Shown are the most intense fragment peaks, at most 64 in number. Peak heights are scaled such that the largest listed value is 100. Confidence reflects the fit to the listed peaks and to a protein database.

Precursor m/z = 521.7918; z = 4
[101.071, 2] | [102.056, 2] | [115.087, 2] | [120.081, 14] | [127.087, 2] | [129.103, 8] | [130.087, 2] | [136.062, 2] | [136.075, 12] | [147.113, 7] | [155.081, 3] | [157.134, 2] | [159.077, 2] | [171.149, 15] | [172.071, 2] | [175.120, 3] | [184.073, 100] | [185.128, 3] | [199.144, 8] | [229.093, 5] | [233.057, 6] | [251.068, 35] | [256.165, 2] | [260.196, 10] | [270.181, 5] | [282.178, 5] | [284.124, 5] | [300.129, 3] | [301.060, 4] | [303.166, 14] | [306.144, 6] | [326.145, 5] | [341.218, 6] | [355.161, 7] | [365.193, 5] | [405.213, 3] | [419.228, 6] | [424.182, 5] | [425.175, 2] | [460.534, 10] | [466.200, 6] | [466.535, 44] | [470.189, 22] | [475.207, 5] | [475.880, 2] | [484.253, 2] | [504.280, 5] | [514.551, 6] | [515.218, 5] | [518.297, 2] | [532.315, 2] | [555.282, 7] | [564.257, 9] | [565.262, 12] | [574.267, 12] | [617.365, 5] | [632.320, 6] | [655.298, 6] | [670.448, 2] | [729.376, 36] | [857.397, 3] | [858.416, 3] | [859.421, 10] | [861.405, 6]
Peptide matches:
  VVAAYLLAALGGNAAPGEADIK, strong
Modified residues: none
Molecular formula: C94H154N24O29
Calculated monoisotopic mass: 2083.1314 Da
Error: +3.2 ppm
Cleavages seen: 9 of 21
Source protein: 60S acidic ribosomal protein P2 (D9Q98_003054, A0A9D4TUK1)
Protein positions: 3-24
Species: Chlorella vulgaris
Residues whose order the peaks leave open: L7-A15, G17-D20
Assigned peaks:
  147.113 y1 +K
  260.196 y2 +I
  632.320 y6
  729.376 y7 +P
  365.193 y7 2+
  199.144 b2 +VV
  270.181 b3 +A
  341.218 b4 +A
  504.280 b5 +Y
  617.365 b6 +L
  129.103 y1-H2O
  130.087 y1-NH3
  171.149 a2
  229.093 internal GGN
  256.165 internal LAA
  284.124 internal PGE
  300.129 internal GGNA
  306.144 internal AAY
  355.161 internal APGE
  405.213 internal VAAY
  419.228 internal AAYL
  470.189 internal PGEAD
  102.056 imm E
  136.075 imm Y

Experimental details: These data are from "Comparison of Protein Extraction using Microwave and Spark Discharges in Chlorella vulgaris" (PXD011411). The sample comes from Chlorella vulgaris. Recorded for this sample: material: whole cells; treatment: spark discharge; extract: pellet; time: directly processed. Proteolysis was carried out with trypsin. Recorded with HCD fragmentation (instrument: Q Exactive).